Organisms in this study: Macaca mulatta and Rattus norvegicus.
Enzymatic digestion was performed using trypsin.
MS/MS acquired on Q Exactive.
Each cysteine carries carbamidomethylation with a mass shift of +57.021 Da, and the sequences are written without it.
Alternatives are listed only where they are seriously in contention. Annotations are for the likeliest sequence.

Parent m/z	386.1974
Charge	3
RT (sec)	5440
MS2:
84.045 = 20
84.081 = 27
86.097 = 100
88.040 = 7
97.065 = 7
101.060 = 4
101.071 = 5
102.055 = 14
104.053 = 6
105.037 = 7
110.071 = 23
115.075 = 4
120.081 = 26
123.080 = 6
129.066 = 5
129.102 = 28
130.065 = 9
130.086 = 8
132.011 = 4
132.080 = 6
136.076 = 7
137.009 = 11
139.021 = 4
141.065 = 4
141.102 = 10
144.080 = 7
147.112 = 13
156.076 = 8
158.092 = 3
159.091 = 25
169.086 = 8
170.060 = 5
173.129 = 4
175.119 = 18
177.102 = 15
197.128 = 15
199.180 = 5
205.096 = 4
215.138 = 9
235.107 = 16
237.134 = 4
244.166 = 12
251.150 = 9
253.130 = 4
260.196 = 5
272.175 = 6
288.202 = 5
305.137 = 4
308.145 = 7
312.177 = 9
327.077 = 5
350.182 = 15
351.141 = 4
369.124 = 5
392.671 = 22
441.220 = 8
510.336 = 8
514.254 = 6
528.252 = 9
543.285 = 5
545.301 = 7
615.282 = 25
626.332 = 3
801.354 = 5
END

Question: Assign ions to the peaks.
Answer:
y1 175.119
y2 312.177
y3 441.220
y4 528.252
y5 615.282
y5(2+) 308.145
y1-NH3 158.092
y6-NH3(2+) 392.671
a1 102.055
a2 215.138
imm E-H2O 84.045
imm L/I 86.097
imm H 110.071
imm W 159.091

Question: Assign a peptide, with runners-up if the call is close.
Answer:
- ELLWSSEHR | near certain, 99%